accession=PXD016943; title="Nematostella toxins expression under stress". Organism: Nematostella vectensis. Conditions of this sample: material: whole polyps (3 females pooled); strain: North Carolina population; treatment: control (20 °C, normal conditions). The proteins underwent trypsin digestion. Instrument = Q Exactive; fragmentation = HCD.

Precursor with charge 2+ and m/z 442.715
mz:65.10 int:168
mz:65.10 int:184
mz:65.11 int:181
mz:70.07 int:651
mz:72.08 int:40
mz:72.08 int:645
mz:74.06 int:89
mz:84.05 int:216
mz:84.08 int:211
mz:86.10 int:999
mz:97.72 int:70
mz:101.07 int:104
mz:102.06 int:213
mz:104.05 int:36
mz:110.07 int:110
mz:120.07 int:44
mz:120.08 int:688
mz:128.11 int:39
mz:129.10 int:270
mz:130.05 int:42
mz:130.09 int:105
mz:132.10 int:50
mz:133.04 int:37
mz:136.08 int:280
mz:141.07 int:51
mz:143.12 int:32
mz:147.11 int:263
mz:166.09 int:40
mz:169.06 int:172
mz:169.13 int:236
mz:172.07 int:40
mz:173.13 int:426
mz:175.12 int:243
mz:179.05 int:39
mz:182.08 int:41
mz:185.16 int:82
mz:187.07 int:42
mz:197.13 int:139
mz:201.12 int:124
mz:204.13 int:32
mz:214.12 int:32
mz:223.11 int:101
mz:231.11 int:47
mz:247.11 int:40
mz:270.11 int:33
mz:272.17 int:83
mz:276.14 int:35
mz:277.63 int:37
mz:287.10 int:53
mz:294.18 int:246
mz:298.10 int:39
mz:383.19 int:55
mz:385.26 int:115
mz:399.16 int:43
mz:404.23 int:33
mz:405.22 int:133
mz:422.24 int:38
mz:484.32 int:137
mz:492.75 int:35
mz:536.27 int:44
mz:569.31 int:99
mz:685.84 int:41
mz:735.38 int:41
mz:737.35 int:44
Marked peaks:
y1+	147.11
y2+	294.18
y3+	422.24
y4+	569.31
b2+	187.07
y1-H2O+	129.10
y1-NH3+	130.09
y3-H2O+	404.23
y3-NH3+	405.22
b2-H2O+	169.06
b3-H2O+	298.10
a1+	102.06
Imm-E-H2O	84.05
Imm-K-NH3	84.08
Imm-Q	101.07
Imm-F	120.08
Peptide call: EGEFQFK
Certainty: confident, 99%
Runners-up: -
Theoretical neutral mass: 883.4076 Da
Intensity explained: 32%
Bond coverage: 5 of 6
Taxon: Nematostella vectensis
Precursor neutral mass: 883.415 Da